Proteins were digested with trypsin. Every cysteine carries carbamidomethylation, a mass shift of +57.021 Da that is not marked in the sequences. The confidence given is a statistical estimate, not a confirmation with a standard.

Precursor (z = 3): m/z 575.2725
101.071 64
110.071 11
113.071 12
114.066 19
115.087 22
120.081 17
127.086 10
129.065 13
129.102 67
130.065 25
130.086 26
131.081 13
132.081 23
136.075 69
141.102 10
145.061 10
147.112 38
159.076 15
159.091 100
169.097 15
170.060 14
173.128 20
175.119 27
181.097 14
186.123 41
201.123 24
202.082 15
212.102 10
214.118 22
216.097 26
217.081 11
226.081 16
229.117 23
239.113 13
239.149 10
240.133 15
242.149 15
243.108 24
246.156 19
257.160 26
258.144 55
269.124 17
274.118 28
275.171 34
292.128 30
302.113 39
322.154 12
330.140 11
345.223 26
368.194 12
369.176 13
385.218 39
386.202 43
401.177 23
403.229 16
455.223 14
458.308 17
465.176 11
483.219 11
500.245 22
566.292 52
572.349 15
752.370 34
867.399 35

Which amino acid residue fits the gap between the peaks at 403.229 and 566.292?
A residue mass of 163.063, that of tyrosine (Y), matches the observed gap of 163.063.

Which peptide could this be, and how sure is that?
ASQNVGSNVDWYQQK
How sure: high, 99%
Alternatives: nothing close

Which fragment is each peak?
147.112 y1 | 275.171 y2 | 403.229 y3 | 566.292 y4 | 752.370 y5 | 867.399 y6 | 159.076 b2 | 401.177 b4 | 500.245 b5 | 129.102 y1-H2O | 130.086 y1-NH3 | 257.160 y2-H2O | 258.144 y2-NH3 | 385.218 y3-H2O | 386.202 y3-NH3 | 269.124 b3-H2O | 483.219 b5-NH3 | 131.081 a2 | 330.140 internal SQN | 465.176 internal DWY | 101.071 imm(Q) | 136.075 imm(Y) | 159.091 imm(W)

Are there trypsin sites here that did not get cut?
No, none.

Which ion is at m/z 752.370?
The peak at m/z 752.370 comes from y5, that is, the last 5 residues (WYQQK), charge 1+.

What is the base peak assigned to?
m/z 159.091 is labelled imm(W), which refers to the immonium ion of tryptophan.

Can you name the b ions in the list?
b2, b4 and b5.